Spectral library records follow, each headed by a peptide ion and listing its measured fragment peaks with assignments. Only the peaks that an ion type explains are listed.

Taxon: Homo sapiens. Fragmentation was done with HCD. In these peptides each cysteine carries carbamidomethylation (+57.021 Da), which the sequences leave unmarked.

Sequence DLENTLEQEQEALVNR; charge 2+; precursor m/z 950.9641
1215.5983[100] y10;1086.5509[62] y9;1328.6823[43] y11;958.4982[38] y8;289.1608[35] y2;
388.2300[32] y3;201.1232[31] a2;829.4565[29] y7;175.1188[25] y1;572.3535[21] y5;
501.3147[21] y4;1429.7301[20] y12;1069.5284[19] y9-NH3;229.1182[19] b2;555.2430[18] b5-H2O;
573.2537[18] b5;1543.7646[17] y13;701.3934[16] y6;216.0981[16] int(NT);358.1607[14] b3;
1198.5753[13] y10-NH3;1197.5885[7] y10-H2O;345.1409[6] int(ENT);327.1298[6] int(ENT-H2O);798.3567[6] b7-NH3;
198.0877[5] int(NT-H2O);668.3213[5] b6-H2O;244.0924[5] int(EN);357.1783[4] int(LEN);763.3812[4] y13-H2O^2+;
214.1193[4] int(VN);226.0826[4] int(EN-H2O);230.1120[3] int(EQ-CO);258.1089[3] int(EQ);272.1333[3] y2-NH3;
243.1328[3] int(LE);185.1293[2] int(AL)
Conf.: confident

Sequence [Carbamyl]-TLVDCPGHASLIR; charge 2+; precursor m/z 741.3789
850.4890[100] y8;240.1342[85] b2-H2O;1125.5469[73] y10;1010.5198[55] y9;1224.6138[24] y11;
425.7477[23] y8^2+;175.1189[23] y1;753.4356[22] y7;258.1447[22] b2;559.3566[22] y5;
339.2028[17] b3-H2O;357.2131[15] b3;612.8113[13] y11^2+;488.3184[13] y4;505.7632[12] y9^2+;
696.4152[11] y6;328.1871[10] int(LVD);133.0432[8] imm C(cam);145.0608[8] b1;348.7107[7] y6^2+;
563.2814[6] y10^2+;497.2506[6] y9-NH3^2+;496.7578[6] y9-H2O^2+;375.1330[6] int(VDC);833.4632[5] y8-NH3;
276.0656[5] int(DC);377.2223[5] y7^2+;1108.5245[5] y10-NH3;732.8701[4] parent-NH3^2+;993.4963[4] y9-NH3;
248.0703[4] int(DC-CO);329.2190[4] a3;288.2042[4] y2;215.1029[4] int(VD)
Conf.: confident

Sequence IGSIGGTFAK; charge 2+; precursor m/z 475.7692
580.3091[100] y6;129.1023[84] y1-H2O;837.4464[84] y9;147.1129[72] y1;171.1129[55] b2;
130.0862[53] y1-NH3;240.1343[41] b3-H2O;258.1446[39] b3;120.0807[35] imm F;143.1179[31] a2;
780.4302[28] y8;693.3929[27] y7;218.1497[24] y2;365.2180[24] y3;819.4339[17] y9-H2O;
523.2872[16] y5;201.1235[14] y2-NH3;216.0978[13] int(GGT);466.2648[9] y4;562.2972[8] y6-H2O;
320.1603[6] int(TFA)
Conf.: confident

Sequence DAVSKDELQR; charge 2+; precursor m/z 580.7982
875.4578[100] y7;660.3312[71] y5;187.0713[43] b2;545.3040[42] y4;438.2317[32] y7^2+;
788.4254[32] y6;159.0763[26] a2;487.7674[20] y8^2+;175.1190[15] y1;216.1341[14] int(SK);
974.5259[14] y8;286.1400[14] b3;523.2844[11] y9^2+;394.7165[11] y6^2+;416.2604[10] y3;
572.2867[10] parent-NH3^2+;571.7930[5] parent-H2O^2+;527.2900[4] y4-H2O;187.1080[4] int(VS);303.1790[4] y2;
857.4529[4] y7-H2O;198.1232[3] int(SK-H2O);386.2031[3] y6-NH3^2+;258.1442[3] a3;331.1603[2] int(SKD);
171.1128[2] int(AV)
Conf.: confident